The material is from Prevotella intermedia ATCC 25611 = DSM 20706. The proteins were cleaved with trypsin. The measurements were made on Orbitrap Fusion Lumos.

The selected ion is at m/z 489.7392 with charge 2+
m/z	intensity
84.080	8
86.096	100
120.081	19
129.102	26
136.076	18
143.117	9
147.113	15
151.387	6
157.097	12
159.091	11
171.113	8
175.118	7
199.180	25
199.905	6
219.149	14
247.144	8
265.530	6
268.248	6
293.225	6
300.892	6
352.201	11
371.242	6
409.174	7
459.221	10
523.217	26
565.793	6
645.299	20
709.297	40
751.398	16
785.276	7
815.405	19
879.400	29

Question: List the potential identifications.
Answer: {"VGIWNM[Oxidation]DK": "confident, 99%"}

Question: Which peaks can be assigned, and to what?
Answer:
- L/I immonium, 86.096
- y5, 709.297
- y7, 879.400
- y4, 523.217
- a2, 129.102
- y5-CH4SO, 645.299
- y7-CH4SO, 815.405
- y1, 147.113
- b2, 157.097
- W immonium, 159.091
- y4-CH4SO, 459.221
- internal GI-CO, 143.117
- K-NH3 immonium, 84.080
- internal GI, 171.113
- y3, 409.174